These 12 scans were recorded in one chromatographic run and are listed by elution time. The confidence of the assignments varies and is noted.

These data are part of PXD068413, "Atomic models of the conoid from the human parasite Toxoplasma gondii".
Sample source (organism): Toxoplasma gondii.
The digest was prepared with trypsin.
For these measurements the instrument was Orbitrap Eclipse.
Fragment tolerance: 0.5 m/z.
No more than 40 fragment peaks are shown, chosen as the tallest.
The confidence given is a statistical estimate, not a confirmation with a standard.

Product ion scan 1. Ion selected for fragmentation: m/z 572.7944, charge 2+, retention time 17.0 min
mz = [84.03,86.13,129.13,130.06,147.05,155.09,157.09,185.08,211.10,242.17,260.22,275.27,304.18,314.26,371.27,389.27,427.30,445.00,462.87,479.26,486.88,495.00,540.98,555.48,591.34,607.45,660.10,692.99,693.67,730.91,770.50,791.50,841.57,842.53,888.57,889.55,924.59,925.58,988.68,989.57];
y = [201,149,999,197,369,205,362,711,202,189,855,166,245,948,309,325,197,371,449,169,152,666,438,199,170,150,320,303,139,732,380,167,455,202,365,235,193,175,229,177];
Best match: GVM[Oxidation]AYQGFKK [99%]
Precursor error: -0.4 ppm
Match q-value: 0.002
Fragment matches: 129.13 a2; 147.05 y1; 157.09 b2; 275.27 y2; 304.18 b3; 479.26 y4; 495.00 y8^2+; 607.45 y5; 770.50 y6; 841.57 y7; 842.53 y7 13C; 988.68 y8; 989.57 y8 13C

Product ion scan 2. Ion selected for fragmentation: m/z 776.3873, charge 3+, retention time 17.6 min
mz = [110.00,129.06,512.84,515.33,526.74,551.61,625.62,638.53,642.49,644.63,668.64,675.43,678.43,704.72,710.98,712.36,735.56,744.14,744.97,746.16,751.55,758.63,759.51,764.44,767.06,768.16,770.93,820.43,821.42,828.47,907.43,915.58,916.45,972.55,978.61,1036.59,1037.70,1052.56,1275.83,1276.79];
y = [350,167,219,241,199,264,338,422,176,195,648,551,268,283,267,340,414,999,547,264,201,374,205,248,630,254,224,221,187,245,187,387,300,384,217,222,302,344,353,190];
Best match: REEAASPSSHPTVASPHASGVPR [90%]
Precursor error: -0.6 ppm
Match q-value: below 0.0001
Fragment matches: 110.00 imm. H; 129.06 a1; 515.33 y5; 526.74 b10^2+; 625.62 b12^2+; 638.53 y13^2+ or y20^3+; 644.63 b6; 675.43 b13^2+; 710.98 b14^2+; 820.43 y8; 828.47 b8; 907.43 y9 or b18^2+; 915.58 b9; 978.61 y10; 1052.56 b10; 1275.83 y13; 1276.79 y13 13C

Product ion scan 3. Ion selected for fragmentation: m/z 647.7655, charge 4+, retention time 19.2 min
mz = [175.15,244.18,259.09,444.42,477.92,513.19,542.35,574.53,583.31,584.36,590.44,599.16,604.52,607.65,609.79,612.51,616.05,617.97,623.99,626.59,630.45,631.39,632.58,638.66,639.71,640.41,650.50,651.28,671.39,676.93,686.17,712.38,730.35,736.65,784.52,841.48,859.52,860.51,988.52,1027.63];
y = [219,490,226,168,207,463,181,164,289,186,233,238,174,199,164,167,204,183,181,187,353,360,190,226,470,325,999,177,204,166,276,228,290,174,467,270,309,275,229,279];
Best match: EGREEEEEETASEEEDEHAEPK [90%]
Precursor error: +0.4 ppm
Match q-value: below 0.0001
Fragment matches: 244.18 y2; 444.42 y4; 477.92 y8^2+; 542.35 y9^2+; 583.31 b5-18; 609.79 b10^2+; 650.50 y11^2+; 676.93 y12-18^2+; 686.17 y12^2+; 712.38 b6-18; 730.35 b6; 736.65 y13^2+; 841.48 b7-18; 859.52 b7; 988.52 b8

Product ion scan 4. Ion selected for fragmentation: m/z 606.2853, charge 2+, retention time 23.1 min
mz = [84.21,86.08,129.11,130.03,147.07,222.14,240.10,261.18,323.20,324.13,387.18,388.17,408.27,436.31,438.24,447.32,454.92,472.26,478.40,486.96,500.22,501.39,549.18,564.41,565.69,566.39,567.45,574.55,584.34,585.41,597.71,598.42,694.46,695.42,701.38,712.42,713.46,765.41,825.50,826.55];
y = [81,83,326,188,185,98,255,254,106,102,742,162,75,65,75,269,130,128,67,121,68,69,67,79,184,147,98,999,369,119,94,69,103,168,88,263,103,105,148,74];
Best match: [Gln->pyro-Glu]-QQM[Oxidation]IQHWNK [99%]
Precursor error: +0.6 ppm
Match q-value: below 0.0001
Fragment matches: 84.21 a1; 86.08 imm. L/I; 129.11 y1-18; 147.07 y1; 222.14 b2-18; 240.10 b2; 261.18 y2; 387.18 b3; 388.17 b3 13C; 447.32 y3; 472.26 a4; 486.96 y7^2+; 500.22 b4; 584.34 y4; 585.41 y4 13C; 712.42 y5; 713.46 y5 13C; 765.41 b6; 825.50 y6; 826.55 y6 13C

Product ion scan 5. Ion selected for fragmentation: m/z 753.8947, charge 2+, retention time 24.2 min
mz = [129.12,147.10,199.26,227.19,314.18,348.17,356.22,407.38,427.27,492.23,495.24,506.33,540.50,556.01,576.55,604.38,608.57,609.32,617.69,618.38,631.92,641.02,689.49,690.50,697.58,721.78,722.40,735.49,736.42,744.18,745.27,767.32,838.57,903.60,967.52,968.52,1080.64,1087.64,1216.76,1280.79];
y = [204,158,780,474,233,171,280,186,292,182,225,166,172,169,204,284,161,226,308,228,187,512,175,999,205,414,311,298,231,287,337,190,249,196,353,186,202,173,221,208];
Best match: LIEALEAM[Oxidation]KGSNSK [99%]
Precursor error: -0.7 ppm
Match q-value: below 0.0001
Fragment matches: 129.12 y1-18; 147.10 y1; 199.26 a2; 227.19 b2; 348.17 y3; 356.22 b3; 427.27 b4; 492.23 y5; 540.50 b5; 576.55 y11^2+; 631.92 y12-18^2+; 641.02 y12^2+; 697.58 y13^2+; 722.40 b7-18; 745.27 parent-18^2+; 767.32 y7; 838.57 y8; 967.52 y9; 968.52 y9 13C; 1080.64 y10; 1280.79 y12

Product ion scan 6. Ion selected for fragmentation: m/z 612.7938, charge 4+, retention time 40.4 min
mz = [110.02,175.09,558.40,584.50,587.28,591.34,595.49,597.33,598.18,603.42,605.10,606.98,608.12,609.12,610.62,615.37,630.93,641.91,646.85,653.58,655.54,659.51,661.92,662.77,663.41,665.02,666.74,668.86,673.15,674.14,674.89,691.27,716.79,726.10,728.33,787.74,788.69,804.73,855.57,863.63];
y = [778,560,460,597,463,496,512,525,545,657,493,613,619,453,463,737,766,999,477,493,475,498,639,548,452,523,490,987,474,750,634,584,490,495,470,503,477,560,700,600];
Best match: HQNSM[Oxidation]NLGLEHTITIQGMHDR [75%]; else HQNSMNLGLEHTITIQGM[Oxidation]HDR [15%]
Fragment matches under the best match: 110.02 imm. H; 175.09 y1; 558.40 y4; 615.37 y5; 728.33 b6; 804.73 y14^2+

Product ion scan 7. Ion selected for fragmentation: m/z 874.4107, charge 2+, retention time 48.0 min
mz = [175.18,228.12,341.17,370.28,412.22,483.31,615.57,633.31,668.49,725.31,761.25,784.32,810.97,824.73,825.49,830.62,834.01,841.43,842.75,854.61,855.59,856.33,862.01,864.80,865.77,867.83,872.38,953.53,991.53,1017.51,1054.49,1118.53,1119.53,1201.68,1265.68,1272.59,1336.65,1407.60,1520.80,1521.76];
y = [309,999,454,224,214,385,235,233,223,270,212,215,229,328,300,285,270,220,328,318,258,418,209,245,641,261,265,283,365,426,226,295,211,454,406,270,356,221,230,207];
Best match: VQLAAFTYC[Carbamidomethyl]EDM[Oxidation]KR [99%]
Precursor error: -0.0 ppm
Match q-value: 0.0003
Fragment matches: 175.18 y1; 228.12 b2; 341.17 b3; 412.22 b4; 483.31 b5; 633.31 y9^2+; 761.25 y12^2+; 854.61 y6; 865.77 parent-18^2+; 1017.51 y7; 1054.49 b9; 1118.53 y8; 1119.53 y8 13C; 1265.68 y9; 1336.65 y10; 1407.60 y11; 1520.80 y12; 1521.76 y12 13C

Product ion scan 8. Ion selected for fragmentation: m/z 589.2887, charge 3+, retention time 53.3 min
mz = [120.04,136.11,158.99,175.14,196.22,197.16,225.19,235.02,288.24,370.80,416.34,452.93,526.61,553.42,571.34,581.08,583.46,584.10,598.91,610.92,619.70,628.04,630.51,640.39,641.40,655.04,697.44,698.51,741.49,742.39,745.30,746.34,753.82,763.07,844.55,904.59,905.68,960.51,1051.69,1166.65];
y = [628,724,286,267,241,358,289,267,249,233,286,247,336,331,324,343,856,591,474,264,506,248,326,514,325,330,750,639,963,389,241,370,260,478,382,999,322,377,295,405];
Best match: QLESAADFYTSHIQR [99%]
Precursor error: +0.7 ppm
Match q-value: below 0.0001
Fragment matches: 120.04 imm. F; 136.11 imm. Y; 175.14 y1; 225.19 b2-17; 416.34 y3; 452.93 y7^2+; 526.61 y8^2+; 553.42 y4; 583.46 parent-18^3+; 584.10 y9^2+; 619.70 y10^2+; 640.39 y5; 655.04 y11^2+; 741.49 y6; 742.39 y6 13C; 763.07 y13^2+; 904.59 y7; 905.68 y7 13C; 1051.69 y8; 1166.65 y9

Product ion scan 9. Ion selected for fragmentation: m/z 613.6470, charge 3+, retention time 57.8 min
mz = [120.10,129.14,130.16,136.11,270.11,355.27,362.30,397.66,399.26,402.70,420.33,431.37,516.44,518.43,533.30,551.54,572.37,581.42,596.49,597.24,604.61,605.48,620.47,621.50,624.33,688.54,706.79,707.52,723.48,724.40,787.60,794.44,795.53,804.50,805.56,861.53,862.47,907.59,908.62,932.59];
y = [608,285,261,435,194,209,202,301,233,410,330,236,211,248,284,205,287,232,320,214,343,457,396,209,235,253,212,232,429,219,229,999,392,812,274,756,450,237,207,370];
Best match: APGEDPGVALAGPSSLSASR [99%]
Precursor error: +1.2 ppm
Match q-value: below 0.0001
Fragment matches: 355.27 b4; 362.30 b8^2+; 420.33 y4; 431.37 y9^2+; 516.44 y5-17; 518.43 b12^2+; 533.30 y5; 620.47 y6; 621.50 y6 13C; 624.33 b7; 707.52 y7; 723.48 b8; 724.40 b8 13C; 794.44 b9; 795.53 b9 13C; 804.50 y8; 805.56 y8 13C; 861.53 y9; 862.47 y9 13C; 907.59 b10; 932.59 y10

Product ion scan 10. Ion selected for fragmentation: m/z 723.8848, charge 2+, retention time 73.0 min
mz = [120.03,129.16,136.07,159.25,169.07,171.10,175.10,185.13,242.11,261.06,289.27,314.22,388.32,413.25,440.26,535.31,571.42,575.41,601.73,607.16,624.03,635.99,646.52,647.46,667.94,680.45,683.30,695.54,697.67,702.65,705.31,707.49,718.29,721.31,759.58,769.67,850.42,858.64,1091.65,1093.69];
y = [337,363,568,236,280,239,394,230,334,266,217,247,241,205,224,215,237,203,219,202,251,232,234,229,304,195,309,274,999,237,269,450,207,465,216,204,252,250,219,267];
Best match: EPQSM[Oxidation]VLAILSSR [90%]
Precursor error: +0.2 ppm
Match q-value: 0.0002
Fragment matches: 175.10 y1; 571.42 b5-18; 575.41 y5; 646.52 y6; 759.58 y7; 858.64 y8

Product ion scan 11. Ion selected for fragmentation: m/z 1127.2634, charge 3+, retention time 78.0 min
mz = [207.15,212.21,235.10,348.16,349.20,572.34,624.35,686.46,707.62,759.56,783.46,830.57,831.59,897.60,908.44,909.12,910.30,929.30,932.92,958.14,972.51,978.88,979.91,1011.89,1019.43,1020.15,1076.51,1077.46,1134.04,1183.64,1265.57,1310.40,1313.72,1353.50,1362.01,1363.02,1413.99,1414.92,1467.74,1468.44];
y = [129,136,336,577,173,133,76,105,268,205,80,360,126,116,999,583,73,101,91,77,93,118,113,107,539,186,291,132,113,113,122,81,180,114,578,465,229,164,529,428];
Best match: AYLVPNPPYVDNPPQSTLPAGETKPGPPPLPR [90%]
Precursor error: +2.1 ppm
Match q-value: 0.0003
Fragment matches: 207.15 a2; 235.10 b2; 348.16 b3; 572.34 y17^3+; 707.62 y14^2+; 830.57 y8; 831.59 y8 13C; 908.44 y26^3+; 978.88 y28^3+; 1011.89 y29^3+; 1019.43 y20^2+; 1076.51 y21^2+; 1134.04 y22^2+; 1362.01 y26^2+; 1413.99 y14; 1414.92 y14 13C; 1467.74 y28^2+

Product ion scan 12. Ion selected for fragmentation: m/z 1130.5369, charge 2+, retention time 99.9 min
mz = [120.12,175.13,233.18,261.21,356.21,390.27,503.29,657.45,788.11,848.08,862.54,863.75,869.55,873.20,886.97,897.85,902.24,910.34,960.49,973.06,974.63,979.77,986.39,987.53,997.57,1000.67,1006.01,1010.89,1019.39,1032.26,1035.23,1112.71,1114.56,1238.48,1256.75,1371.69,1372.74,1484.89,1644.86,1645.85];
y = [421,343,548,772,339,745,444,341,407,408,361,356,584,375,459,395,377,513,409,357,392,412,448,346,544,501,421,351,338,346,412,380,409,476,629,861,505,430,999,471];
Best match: FIELLC[Carbamidomethyl]LDC[Carbamidomethyl]VQSTEEFTR [99%]
Precursor error: +1.8 ppm
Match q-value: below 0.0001
Fragment matches: 175.13 y1; 233.18 a2; 261.21 b2; 390.27 b3; 503.29 b4; 869.55 y7; 997.57 y8; 1000.67 y16^2+; 1256.75 y10; 1371.69 y11; 1372.74 y11 13C; 1484.89 y12; 1644.86 y13; 1645.85 y13 13C